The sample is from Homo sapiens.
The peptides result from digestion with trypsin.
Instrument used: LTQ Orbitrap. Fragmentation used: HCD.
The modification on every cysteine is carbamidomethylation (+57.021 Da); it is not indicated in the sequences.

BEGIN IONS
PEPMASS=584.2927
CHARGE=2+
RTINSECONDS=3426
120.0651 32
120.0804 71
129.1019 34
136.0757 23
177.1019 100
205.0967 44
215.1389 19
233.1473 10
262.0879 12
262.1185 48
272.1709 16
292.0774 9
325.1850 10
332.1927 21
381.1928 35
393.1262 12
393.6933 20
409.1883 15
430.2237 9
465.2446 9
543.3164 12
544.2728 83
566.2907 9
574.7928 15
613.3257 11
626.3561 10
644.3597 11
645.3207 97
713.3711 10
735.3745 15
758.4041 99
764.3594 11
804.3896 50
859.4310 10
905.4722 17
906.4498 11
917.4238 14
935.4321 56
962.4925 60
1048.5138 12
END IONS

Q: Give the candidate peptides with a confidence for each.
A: DKVSLTCMIT
Probability correct: 0.99

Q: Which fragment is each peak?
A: y1 120.0651 | y2-H2O 215.1389 | y2 233.1473 | b3-H2O 325.1850 | internal-TCM 393.1262 | b7-H2O²⁺ 393.6933 | b4 430.2237 | b5 543.3164 | b6-H2O 626.3561 | b6 644.3597 | b7 804.3896 | b8-H2O 917.4238 | b8 935.4321 | b9 1048.5138

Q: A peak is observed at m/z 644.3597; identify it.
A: At m/z 644.3597 the ion is b6, which denotes the first 6 residues (DKVSLT), charge 1+.

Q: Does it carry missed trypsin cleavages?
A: 1 (after K2).

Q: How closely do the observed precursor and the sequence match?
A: The calculated m/z comes out at 584.2910, for an error of +2.8 ppm.

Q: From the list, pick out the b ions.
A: b4, b5, b6, b7, b8 and b9.